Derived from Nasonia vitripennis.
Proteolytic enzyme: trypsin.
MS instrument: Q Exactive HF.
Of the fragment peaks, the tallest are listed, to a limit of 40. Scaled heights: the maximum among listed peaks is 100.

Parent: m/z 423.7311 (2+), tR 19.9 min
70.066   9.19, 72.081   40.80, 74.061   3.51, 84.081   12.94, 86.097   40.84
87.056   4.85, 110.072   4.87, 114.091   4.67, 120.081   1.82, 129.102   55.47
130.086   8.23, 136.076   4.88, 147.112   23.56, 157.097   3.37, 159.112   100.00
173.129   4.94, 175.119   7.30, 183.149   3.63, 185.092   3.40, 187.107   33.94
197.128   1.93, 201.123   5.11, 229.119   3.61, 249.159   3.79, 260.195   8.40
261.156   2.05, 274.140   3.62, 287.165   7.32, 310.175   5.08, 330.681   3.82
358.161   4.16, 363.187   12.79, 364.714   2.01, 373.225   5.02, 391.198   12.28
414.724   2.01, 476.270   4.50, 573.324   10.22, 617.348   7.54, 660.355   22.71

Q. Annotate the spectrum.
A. 147.112 [y1], 363.187 [y3], 476.270 [y4], 573.324 [y5], 287.165 [y5++], 660.355 [y6], 330.681 [y6++], 187.107 [b2], 274.140 [b3], 129.102 [y1-H2O], 130.086 [y1-NH3], 159.112 [a2], 414.724 [precursor-H2O++], 157.097 [SP-CO internal], 173.129 [IS-CO internal], 185.092 [SP internal], 201.123 [IS internal], 70.066 [P immonium], 72.081 [V immonium], 84.081 [K-NH3 immonium], 86.097 [L/I immonium]

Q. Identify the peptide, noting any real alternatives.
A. SVSPISEK (99%)

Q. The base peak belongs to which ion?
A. What appears at m/z 159.112 is a2, namely the first 2 residues (SV), charge 1+, minus CO.

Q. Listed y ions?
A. y1, y3, y4, y5 and y6.

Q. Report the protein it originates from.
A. Microtubule-associated protein futsch (A0A7M7HGD8), residues 4115 to 4122 (other genes whose proteins hold it: 1).